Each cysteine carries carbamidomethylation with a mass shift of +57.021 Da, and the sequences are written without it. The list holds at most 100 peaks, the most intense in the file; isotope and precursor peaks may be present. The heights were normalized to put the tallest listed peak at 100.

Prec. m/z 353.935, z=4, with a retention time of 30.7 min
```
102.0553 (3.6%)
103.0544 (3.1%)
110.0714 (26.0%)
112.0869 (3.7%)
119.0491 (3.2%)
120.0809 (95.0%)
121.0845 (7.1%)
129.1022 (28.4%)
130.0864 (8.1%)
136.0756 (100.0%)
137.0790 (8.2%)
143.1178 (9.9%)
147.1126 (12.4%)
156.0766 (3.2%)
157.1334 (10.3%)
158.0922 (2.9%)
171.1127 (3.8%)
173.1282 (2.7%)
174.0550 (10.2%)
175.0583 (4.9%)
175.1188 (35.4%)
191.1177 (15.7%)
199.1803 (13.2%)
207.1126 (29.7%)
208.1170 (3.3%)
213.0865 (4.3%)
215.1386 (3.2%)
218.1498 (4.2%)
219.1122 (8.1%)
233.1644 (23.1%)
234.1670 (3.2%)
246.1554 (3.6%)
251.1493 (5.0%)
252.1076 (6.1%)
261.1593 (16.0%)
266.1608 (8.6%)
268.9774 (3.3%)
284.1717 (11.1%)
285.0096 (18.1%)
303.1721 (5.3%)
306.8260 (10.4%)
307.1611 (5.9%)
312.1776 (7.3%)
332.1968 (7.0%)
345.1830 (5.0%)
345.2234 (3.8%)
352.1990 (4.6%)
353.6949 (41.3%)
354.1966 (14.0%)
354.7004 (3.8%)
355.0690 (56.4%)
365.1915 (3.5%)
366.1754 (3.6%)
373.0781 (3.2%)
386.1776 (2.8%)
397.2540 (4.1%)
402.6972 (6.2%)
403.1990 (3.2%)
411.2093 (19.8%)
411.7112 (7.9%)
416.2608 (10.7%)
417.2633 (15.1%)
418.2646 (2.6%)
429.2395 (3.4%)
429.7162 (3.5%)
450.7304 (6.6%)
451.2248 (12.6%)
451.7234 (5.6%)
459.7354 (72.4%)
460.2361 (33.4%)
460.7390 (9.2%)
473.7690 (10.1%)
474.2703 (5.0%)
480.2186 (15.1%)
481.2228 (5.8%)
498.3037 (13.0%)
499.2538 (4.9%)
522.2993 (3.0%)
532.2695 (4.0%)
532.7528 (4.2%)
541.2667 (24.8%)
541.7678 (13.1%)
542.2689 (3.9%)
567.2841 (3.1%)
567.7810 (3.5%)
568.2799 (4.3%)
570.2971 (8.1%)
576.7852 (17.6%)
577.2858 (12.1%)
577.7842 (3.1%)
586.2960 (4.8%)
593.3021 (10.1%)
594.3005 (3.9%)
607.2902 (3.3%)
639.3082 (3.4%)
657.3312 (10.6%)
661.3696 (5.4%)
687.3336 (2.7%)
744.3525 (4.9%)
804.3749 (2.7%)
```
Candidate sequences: {"LFAYPDTHRHR": 0.99}
Monoisotopic mass: 1411.7109 Da
Explained intensity: 57%
Bond coverage: 7 of 10
Precursor neutral mass: 1411.711 Da
Fragment ions: imm(H) = 110.0714; imm(R-NH3) = 112.0869; imm(F) = 120.0809; imm(F) isotope = 121.0845; imm(Y) = 136.0756; imm(Y) isotope = 137.0790; y1-NH3 = 158.0922; y1 = 175.1188; internal FA-CO = 191.1177; internal PD = 213.0865; internal FA = 219.1122; a2 = 233.1644; a2 isotope = 234.1670; b2 = 261.1593; y4++ = 303.1721; y7+++ = 306.8260; y7+++ isotope = 307.1611; y2 = 312.1776; b3 = 332.1968; y5-NH3++ = 345.1830; y6-NH3++ = 402.6972; y6-NH3++ isotope = 403.1990; y6++ = 411.2093; y6++ isotope = 411.7112; y7-H2O++ = 450.7304; y7-NH3++ = 451.2248; y7-NH3++ isotope = 451.7234; y7++ = 459.7354; y7++ isotope = 460.2361; y7++ 2nd isotope = 460.7390; internal THRH = 532.2695; y8-NH3++ = 532.7528; y8++ = 541.2667; y8++ isotope = 541.7678; y8++ 2nd isotope = 542.2689; y9-H2O++ = 567.7810; y9-H2O++ isotope = 568.2799; y9++ = 576.7852; y9++ isotope = 577.2858; y9++ 2nd isotope = 577.7842; internal PDTHR = 607.2902; internal PDTHRH = 744.3525

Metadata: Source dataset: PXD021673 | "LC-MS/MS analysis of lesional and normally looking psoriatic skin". organism=Homo sapiens. Recorded for this sample: material: healthy skin; clinical group: healthy volunteer. The protein sample was treated with trypsin for digestion. Recorded with HCD fragmentation (instrument: Q Exactive).